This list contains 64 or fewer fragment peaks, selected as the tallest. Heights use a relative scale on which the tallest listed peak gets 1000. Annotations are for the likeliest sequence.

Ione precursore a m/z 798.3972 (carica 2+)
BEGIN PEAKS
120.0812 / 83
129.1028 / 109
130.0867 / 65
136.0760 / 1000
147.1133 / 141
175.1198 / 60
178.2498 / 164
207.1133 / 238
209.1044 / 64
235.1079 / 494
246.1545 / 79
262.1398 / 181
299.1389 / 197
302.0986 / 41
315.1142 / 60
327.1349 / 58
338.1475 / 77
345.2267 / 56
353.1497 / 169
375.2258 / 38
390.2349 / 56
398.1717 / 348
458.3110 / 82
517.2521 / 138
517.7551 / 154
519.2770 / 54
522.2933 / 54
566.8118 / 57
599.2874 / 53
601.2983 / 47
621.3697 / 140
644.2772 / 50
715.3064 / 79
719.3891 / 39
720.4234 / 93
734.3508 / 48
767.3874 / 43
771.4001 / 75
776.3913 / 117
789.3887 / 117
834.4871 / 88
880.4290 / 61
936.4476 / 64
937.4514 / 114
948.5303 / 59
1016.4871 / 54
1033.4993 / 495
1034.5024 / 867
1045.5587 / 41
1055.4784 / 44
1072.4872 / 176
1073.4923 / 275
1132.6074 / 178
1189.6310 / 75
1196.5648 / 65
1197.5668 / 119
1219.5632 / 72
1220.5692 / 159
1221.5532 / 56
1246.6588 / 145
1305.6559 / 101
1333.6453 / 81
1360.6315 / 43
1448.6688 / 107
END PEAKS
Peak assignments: 175.1198 y1; 246.1545 y2; 345.2267 y3; 458.3110 y4; 621.3697 y5; 834.4871 y7; 948.5303 y8; 1132.6074 y10; 566.8118 y10 2+; 1189.6310 y11; 1246.6588 y12; 789.3887 p-H2O 2+; 299.1389 internal-PSN; 136.0760 imm. Y
Call: EGYGGPSNNVYLVAR, probability 99%
Mods: none | Formula: C70H106N20O23 | Calculated monoisotopic mass: 1594.7740 Da | Backbone bonds with an ion: 10 of 14 | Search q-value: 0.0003 | Precursor neutral mass: 1594.780 Da | Stretches of unproven order: E1-Y3, P6-S7, N9-V10
Likely interfering peptide: YAYYPGC(+57.02)SLEATAK/2 at m/z 797.36, with 147.1133 y1; 235.1079 b2; 390.2349 y4; 398.1717 b3; 519.2770 y5; 936.4476 y9; 1033.4993 y10; 1196.5648 y11

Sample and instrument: This sample is of Moorella thermoacetica ATCC 39073 origin. Experimental condition: strain: ATCC 39073. Cleaved with trypsin. The instrument in this experiment was Orbitrap Fusion Lumos; ions were fragmented by HCD.